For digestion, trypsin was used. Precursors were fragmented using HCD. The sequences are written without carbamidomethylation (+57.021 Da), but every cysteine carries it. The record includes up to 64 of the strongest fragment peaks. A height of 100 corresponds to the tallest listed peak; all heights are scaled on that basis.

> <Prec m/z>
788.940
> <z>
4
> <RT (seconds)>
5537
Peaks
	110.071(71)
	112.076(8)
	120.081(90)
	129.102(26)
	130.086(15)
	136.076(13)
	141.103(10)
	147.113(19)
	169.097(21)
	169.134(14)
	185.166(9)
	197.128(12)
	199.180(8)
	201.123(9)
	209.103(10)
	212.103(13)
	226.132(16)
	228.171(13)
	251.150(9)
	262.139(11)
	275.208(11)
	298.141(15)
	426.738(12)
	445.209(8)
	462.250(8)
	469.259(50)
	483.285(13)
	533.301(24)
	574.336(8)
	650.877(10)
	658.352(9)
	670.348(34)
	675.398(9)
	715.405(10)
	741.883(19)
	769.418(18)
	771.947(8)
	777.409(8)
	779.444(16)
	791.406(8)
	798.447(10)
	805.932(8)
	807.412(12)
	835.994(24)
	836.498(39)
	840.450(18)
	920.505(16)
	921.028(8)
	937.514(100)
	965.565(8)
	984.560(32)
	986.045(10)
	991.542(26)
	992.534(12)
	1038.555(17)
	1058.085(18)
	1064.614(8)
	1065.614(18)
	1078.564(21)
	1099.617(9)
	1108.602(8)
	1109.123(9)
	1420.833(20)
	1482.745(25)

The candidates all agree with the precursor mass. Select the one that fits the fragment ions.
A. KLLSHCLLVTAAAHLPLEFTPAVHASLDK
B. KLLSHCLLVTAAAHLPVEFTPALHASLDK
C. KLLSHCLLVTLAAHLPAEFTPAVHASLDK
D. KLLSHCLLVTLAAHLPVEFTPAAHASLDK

C = KLLSHCLLVTLAAHLPAEFTPAVHASLDK.

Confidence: confident, 99%
Matched peaks: 110.071 Imm-H, 120.081 Imm-F, 129.102 y1-H2O, 130.086 y1-NH3, 141.103 internal-PA-CO, 147.113 y1, 169.097 internal-PA, 169.134 b3-H2O++, 201.123 internal-LS, 209.103 internal-AH, 251.150 internal-HL, 262.139 y2, 298.141 internal-PAE, 426.738 b7++, 445.209 internal-PAEF, 462.250 y4, 469.259 y9++, 483.285 b8++, 533.301 y5, 574.336 b10-H2O++, 670.348 y6, 675.398 b12++, 741.883 y14++, 769.418 y7, 779.444 b14++, 835.994 b15++, 836.498 b15++ isotope, 840.450 y8, 937.514 y9, 965.565 b8, 984.560 b18++, 1038.555 y10, 1058.085 b19++, 1064.614 b9, 1099.617 b20-H2O++, 1108.602 b20++, 1420.833 b13, 1482.745 y14